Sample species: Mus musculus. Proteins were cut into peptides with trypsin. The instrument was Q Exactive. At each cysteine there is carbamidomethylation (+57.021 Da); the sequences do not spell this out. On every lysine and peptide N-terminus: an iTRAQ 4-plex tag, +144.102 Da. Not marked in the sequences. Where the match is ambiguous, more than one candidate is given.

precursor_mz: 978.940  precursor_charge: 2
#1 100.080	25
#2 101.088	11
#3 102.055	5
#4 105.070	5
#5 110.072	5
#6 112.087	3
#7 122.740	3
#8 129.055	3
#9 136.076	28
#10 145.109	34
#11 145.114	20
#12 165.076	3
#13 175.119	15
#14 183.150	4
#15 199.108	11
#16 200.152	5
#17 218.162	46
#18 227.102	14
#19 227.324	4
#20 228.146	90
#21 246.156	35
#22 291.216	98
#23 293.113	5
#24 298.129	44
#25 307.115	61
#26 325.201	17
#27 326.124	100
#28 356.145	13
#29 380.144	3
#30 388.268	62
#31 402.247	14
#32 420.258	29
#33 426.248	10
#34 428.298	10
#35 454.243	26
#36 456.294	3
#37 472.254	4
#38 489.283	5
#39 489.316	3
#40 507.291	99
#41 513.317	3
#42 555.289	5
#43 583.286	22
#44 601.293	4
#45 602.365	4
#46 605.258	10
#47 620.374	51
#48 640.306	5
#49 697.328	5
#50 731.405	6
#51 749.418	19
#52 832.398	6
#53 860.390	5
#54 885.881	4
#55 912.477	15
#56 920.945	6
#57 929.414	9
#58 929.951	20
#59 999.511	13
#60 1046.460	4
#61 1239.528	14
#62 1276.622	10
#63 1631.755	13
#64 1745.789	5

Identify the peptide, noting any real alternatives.
T(ph)PEEGGYSYEISEK (confident, 99%)

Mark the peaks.
y1 at 291.216; y2 at 420.258; y3 at 507.291; y4 at 620.374; y5 at 749.418; y6 at 912.477; y7 at 999.511; y10 at 1276.622; y13 at 1631.755; b1 at 326.124; y2-H2O at 402.247; y3-H2O at 489.283; y4-H2O at 602.365; y5-H2O at 731.405; y9-H2O 2+ at 601.293; b2-H3PO4 at 325.201; b3-H3PO4 at 454.243; b4-H3PO4 at 583.286; b5-H3PO4 at 640.306; b6-H3PO4 at 697.328; b7-H3PO4 at 860.390; b10-H3PO4 at 1239.528; a1 at 298.129; p-H3PO4 2+ at 929.951; int PE-CO at 199.108; int PE at 227.102; int YE at 293.113; int PEE at 356.145; int SYE at 380.144; imm. E at 102.055; imm. Y at 136.076; intact tag at 145.109

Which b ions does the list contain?
b1.

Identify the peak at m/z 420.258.
m/z: 420.258 | Ion: y2 | Description: the last 2 residues (EK), charge 1+